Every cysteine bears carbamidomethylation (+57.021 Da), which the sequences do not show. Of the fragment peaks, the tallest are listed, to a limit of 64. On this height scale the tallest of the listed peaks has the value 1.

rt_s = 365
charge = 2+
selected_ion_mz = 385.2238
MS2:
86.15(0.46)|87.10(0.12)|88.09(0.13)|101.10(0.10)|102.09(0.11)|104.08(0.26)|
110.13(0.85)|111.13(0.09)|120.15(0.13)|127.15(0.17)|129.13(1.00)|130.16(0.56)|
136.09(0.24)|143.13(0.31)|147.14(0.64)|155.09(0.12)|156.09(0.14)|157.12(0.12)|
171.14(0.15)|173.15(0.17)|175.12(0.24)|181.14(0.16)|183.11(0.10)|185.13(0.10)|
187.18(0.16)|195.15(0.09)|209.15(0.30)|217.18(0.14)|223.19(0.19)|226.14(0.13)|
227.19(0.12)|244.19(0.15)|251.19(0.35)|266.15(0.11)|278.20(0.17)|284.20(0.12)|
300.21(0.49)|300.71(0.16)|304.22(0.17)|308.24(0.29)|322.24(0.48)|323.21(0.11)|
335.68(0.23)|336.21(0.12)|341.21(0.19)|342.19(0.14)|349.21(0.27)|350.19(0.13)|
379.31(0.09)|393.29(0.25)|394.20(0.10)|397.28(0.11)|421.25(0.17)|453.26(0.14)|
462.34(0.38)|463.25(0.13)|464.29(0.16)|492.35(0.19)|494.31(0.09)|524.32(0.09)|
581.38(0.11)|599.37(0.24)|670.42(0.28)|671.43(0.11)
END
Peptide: VAHLAMK
Match probability: 99%
Elemental formula: C34H60N10O8S; Precursor mass error: +1.8 ppm; Share of listed intensity explained: 46%; Bonds covered: 6 of 6; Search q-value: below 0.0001; Stretches of unproven order: none
Explained peaks: 86.15: imm(L/I); 104.08: imm(M); 110.13: imm(H); 129.13: y1-H2O; 143.13: a2; 147.14: y1; 171.14: b2; 278.20: y2; 300.21: y5++; 308.24: b3; 349.21: y3; 421.25: b4; 462.34: y4; 463.25: y4 iso1; 492.35: b5; 599.37: y5; 670.42: y6; 671.43: y6 iso1

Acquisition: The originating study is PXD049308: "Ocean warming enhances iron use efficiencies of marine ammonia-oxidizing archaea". Sampled organism(s): Nitrosopumilus maritimus SCM1. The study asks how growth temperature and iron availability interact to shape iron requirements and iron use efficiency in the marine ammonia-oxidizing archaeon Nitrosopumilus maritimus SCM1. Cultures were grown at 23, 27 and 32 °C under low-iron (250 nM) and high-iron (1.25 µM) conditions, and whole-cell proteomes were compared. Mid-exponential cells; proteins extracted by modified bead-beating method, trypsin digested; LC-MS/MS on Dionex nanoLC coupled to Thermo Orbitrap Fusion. Sample details: strain: SCM1; material: whole cells; medium: trace metal clean medium with 1 mM ammonia. Digested with trypsin. These spectra were measured on Orbitrap Fusion. The fragment scans are low resolution (about ±0.5 m/z).